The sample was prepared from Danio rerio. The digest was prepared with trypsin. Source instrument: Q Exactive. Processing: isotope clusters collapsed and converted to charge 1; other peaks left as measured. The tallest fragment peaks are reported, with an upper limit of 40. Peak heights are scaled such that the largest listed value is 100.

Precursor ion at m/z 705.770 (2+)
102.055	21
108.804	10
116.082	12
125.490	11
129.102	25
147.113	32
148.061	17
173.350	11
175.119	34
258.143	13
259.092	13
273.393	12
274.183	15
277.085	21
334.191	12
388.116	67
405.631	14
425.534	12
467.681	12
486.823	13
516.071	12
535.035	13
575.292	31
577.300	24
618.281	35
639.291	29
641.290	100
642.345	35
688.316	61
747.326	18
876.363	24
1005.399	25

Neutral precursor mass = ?
Subtract 1.00728 from the m/z and multiply the result by 2: 1409.525 Da.

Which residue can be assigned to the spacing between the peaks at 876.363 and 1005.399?
They sit 129.036 apart, and that matches glutamate (E) (residue mass 129.043).

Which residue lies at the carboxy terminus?
Glutamate, E.

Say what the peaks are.
y1 +E: 148.061
y5: 618.281
y6 +E: 747.326
y7 +E: 876.363
y8 +E: 1005.399
b2 +EE: 259.092
b3-H2O: 388.116
a1: 102.055

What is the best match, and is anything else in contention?
EEM(+15.99)EEEQRDAE
Match confidence: 0.99

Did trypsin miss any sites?
1 in total, after R8.

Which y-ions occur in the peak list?
y1, y5, y6, y7 and y8.